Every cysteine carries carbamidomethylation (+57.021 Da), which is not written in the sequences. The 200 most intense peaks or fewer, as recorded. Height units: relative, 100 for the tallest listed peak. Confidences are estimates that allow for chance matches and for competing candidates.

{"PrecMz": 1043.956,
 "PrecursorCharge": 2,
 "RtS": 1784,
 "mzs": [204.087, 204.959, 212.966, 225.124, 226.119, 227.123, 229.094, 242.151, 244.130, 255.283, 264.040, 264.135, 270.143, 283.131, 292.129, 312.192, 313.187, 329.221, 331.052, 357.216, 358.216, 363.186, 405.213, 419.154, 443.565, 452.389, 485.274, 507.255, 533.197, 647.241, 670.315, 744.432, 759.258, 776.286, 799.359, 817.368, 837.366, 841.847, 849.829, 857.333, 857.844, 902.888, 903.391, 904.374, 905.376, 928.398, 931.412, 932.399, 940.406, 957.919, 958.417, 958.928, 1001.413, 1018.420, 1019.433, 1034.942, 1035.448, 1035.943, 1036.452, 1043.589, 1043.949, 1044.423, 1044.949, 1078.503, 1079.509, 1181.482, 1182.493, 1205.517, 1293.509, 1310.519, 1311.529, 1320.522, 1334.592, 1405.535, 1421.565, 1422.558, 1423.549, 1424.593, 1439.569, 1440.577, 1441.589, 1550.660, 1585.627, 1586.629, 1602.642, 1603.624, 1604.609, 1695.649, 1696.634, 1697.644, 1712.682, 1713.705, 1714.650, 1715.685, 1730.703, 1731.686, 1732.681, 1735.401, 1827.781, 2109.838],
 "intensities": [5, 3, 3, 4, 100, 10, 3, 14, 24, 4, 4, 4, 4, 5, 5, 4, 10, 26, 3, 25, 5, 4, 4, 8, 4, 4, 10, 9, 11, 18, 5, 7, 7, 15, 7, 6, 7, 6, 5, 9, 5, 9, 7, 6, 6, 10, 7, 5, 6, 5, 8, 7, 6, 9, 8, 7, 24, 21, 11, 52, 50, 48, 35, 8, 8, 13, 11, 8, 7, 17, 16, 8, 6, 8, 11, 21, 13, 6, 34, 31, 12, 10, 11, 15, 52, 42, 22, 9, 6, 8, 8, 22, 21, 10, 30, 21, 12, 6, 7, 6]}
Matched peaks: none
Leading candidate: none found

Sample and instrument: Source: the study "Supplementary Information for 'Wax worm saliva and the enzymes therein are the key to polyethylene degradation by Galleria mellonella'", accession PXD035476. Derived from Galleria mellonella. Recorded for this sample: material: saliva; time: larva; medium: beeswax. Protease: trypsin. Mass spectrometer used: Q Exactive HF.